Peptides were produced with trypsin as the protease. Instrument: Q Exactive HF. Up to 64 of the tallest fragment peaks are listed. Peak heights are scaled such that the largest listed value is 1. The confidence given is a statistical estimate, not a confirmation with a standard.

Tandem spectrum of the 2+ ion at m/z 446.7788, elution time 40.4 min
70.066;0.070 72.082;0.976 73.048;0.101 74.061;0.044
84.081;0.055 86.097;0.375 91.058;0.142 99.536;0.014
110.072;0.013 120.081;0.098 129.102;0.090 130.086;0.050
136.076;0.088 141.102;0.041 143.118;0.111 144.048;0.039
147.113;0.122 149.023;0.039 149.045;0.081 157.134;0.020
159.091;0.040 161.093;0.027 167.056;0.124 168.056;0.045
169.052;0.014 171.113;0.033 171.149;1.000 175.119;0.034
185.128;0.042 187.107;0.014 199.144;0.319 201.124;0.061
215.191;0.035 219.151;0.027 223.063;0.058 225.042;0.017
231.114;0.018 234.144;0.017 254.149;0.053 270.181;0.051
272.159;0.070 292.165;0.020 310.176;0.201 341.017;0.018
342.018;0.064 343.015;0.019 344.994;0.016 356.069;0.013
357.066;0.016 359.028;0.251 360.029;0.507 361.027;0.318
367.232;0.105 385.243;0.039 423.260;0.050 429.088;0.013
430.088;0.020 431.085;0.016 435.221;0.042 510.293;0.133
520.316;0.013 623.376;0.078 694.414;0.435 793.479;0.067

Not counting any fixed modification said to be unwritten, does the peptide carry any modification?
No.

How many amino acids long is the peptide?
8 residues long.

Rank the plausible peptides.
VVAISLYK, probability 99%

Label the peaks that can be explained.
72.082 is immonium V, 84.081 is immonium K-NH3, 86.097 is immonium L/I, 129.102 is y1-H2O, 130.086 is y1-NH3, 136.076 is immonium Y, 143.118 is int. VA-CO, 147.113 is y1, 157.134 is int. AI-CO, 171.113 is int. VA, 171.149 is a2, 185.128 is int. AI, 199.144 is b2, 201.124 is int. IS, 254.149 is int. AIS-H2O, 270.181 is b3, 272.159 is int. AIS, 292.165 is y2-H2O, 310.176 is y2, 385.243 is int. AISL, 423.260 is y3, 510.293 is y4, 623.376 is y5, 694.414 is y6, 793.479 is y7

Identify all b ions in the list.
b2 and b3.

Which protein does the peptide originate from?
Fumarate hydratase class II (fumC, Q0RCP9), residues 296 to 303.